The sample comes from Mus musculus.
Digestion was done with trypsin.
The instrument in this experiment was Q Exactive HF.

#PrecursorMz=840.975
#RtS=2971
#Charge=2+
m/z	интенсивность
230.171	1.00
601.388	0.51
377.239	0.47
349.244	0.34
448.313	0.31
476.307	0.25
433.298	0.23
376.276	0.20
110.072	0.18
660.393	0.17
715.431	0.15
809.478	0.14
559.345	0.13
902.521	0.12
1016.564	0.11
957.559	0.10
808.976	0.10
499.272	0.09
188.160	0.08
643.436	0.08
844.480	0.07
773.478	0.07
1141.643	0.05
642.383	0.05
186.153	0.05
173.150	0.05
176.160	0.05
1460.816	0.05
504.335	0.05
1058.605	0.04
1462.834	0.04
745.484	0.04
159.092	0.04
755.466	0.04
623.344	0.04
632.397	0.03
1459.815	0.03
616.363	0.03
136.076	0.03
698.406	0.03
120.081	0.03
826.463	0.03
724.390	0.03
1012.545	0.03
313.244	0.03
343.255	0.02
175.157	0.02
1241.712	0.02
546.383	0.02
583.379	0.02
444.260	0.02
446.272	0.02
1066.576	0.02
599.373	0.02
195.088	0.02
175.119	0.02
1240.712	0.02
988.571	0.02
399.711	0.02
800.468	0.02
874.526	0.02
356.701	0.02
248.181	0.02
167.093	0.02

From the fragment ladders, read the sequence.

The precursor ion at m/z 840.975 carries charge 2+, so its neutral mass is 1679.935 Da.

y ladder (C-terminus first), start = water + proton (19.018):
y1 376.276: +357.258 = K(+229.16)
y2 433.298: +57.022 = G
y3 504.335: +71.037 = A
y4 601.388: +97.053 = P
y5 715.431: +114.043 = N
y6 844.480: +129.049 = E
y7 957.559: +113.079 = L/I
y8 1058.605: +101.046 = T
Subtracting the last y ion from MH+: 622.34 = unidentified residues

b series, N-terminal residue first, counted from a proton (1.007):
b1 377.239: +376.232 = F with the terminal +229.16
b2 476.307: +99.068 = V
b3 623.344: +147.037 = M(+15.99)
b4 724.390: +101.046 = T

matched_peptide = (tmt)-FVM(ox)TIENPAGK(tmt); calculated_mass = 1679.932 Da. These steps cannot tell L from I.

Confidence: 99%
Peak annotations: 120.08 immonium F, 230.17 cleaved tag, 349.24 a1, 376.28 y1, 377.24 b1, 433.30 y2, 448.31 a2, 476.31 b2, 504.34 y3, 559.35 b3-CH4SO, 583.38 y4-H2O, 601.39 y4, 623.34 b3, 660.39 b4-CH4SO, 698.41 y5-NH3, 715.43 y5, 724.39 b4, 773.48 b5-CH4SO, 808.98 precursor-CH4SO^2, 809.48 precursor-CH4SO^2+i, 826.46 y6-H2O, 844.48 y6, 902.52 b6-CH4SO, 957.56 y7, 1016.56 b7-CH4SO, 1058.61 y8, 1141.64 y9-CH4SO, 1240.71 y10-CH4SO, 1241.71 y10-CH4SO+i